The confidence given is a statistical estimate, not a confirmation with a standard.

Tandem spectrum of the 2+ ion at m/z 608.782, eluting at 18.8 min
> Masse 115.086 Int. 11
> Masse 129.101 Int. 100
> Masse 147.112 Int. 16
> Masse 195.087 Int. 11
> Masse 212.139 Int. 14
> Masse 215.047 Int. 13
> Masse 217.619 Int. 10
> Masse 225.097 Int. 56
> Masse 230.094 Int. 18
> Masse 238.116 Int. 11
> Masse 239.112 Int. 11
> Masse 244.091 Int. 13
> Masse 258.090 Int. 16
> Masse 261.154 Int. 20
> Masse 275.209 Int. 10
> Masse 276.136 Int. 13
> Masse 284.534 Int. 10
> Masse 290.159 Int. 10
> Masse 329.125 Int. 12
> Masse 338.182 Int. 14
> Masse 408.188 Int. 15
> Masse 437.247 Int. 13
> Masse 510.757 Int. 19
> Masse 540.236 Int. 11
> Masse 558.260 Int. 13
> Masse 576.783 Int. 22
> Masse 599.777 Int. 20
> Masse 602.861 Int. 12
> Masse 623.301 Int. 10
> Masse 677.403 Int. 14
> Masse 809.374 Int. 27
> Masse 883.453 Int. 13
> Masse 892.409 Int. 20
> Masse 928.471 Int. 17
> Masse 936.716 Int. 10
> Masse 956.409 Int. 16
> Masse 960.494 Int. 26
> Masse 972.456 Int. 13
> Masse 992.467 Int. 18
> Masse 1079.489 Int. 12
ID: HSLVNEEM[Oxidation]KN
How sure: secure
Next best: none found
Molecular formula: C49H81N15O19S
Theoretical neutral mass: 1215.5554 Da
Matched intensity: 38%
Backbone bonds with an ion: 6 of 9
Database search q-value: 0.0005
Source protein: Citrate synthase (Fjoh_0367, A5FN11)
Position in protein: 110-119
Protein's organism: Flavobacterium johnsoniae
Termini: one end was not made by the enzyme
Assignments:
  225.097 b2
  261.154 y2
  338.182 b3
  408.188 y3
  437.247 b4
  576.783 parent-64(2+)
  599.777 parent-18(2+)
  809.374 b7
  892.409 b8-64
  928.471 y8-64
  956.409 b8
  992.467 y8
  1079.489 y9

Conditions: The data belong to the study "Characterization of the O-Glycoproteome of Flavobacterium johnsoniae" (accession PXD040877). Material from Flavobacterium johnsoniae UW101 was analysed. Recorded for this sample: strain: UW101; material: soluble fraction; extract: SDS-PAGE gel bands, trypsin digest. Peptides were produced with trypsin as the protease. Data acquired on Orbitrap Fusion Lumos.